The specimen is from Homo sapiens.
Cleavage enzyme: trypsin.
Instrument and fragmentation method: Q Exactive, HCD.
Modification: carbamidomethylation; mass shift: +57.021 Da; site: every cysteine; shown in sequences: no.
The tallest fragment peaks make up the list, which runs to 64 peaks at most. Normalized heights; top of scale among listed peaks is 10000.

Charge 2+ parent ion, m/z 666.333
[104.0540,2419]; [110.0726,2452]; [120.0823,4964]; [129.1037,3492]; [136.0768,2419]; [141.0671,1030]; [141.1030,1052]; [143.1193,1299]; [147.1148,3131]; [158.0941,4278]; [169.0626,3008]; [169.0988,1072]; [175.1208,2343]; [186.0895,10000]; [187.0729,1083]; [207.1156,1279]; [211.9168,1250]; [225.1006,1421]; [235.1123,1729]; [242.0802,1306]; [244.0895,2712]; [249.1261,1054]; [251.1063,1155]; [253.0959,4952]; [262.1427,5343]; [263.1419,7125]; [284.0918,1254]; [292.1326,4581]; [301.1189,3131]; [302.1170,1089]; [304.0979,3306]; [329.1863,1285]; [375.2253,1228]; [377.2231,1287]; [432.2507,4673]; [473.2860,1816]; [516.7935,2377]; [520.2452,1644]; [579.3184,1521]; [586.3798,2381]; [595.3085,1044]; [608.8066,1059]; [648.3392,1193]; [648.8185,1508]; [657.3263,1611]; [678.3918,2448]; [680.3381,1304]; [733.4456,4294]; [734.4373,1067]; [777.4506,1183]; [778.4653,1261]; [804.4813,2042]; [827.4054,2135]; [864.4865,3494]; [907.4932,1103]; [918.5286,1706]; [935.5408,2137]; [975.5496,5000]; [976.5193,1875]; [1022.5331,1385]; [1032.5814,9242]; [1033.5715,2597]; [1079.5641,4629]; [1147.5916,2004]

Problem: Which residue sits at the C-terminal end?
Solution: R (arginine).

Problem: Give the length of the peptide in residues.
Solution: Residue count: 11.

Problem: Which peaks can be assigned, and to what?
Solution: y1 +R = 175.1208, y6 = 778.4653, y7 +E = 907.4932, y8 +D = 1022.5331, y9 +G = 1079.5641, y10++ +H = 608.8066, b2 +DH = 253.0959, y1-NH3 = 158.0941, y5-NH3 = 648.3392, a2 = 225.1006, parent-H2O++ = 657.3263, imm(H) = 110.0726, imm(F) = 120.0823

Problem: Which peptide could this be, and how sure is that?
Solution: DHGDELPFVFR
Est. probability: 0.99